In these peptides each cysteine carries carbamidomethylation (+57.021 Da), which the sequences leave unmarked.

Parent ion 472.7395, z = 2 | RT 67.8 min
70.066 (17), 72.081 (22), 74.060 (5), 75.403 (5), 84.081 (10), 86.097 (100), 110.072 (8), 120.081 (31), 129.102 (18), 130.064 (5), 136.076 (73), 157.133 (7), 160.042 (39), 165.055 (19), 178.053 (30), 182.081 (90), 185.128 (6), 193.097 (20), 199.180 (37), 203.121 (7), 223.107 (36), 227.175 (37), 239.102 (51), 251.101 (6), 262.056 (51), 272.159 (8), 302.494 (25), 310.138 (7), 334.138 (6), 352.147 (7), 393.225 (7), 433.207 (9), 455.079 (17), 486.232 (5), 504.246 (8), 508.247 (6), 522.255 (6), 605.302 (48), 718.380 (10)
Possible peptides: {"SYTVAIAGY": 0.99}
Monoisotopic mass: 943.4651 Da
Precursor error: -0.7 ppm
Explained intensity: 50%
Backbone bonds with an ion: 6 of 8
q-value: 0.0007
Species: Homo sapiens
Precursor neutral mass: 943.464 Da
Residues whose order the peaks leave open: S1-Y2, V4-A5
Peak assignments:
70.066 17 unassigned
72.081 22 imm(V)
74.060 5 imm(T)
75.403 5 unassigned
84.081 10 unassigned
86.097 100 imm(L/I)
110.072 8 unassigned
120.081 31 unassigned
129.102 18 unassigned
130.064 5 unassigned
136.076 73 imm(Y)
157.133 7 int. AI-CO
160.042 39 unassigned
165.055 19 unassigned
178.053 30 unassigned
182.081 90 y1
185.128 6 int. AI
193.097 20 unassigned
199.180 37 unassigned
203.121 7 unassigned
223.107 36 a2
227.175 37 unassigned
239.102 51 y2
251.101 6 b2
262.056 51 unassigned
272.159 8 int. TVA
302.494 25 unassigned
310.138 7 y3
334.138 6 b3-H2O
352.147 7 b3
393.225 7 unassigned
433.207 9 b4-H2O
455.079 17 unassigned
486.232 5 unassigned
504.246 8 b5-H2O
508.247 6 unassigned
522.255 6 b5
605.302 48 unassigned
718.380 10 unassigned

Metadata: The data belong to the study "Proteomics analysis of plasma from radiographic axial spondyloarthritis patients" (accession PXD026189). Origin (species): Homo sapiens. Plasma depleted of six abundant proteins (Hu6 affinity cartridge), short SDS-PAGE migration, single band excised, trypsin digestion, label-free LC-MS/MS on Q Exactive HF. The sample: material: depleted plasma; treatment: adalimumab; clinical group: axial spondyloarthritis, responder. The digestion used trypsin. Measurements were performed with Q Exactive HF as the instrument.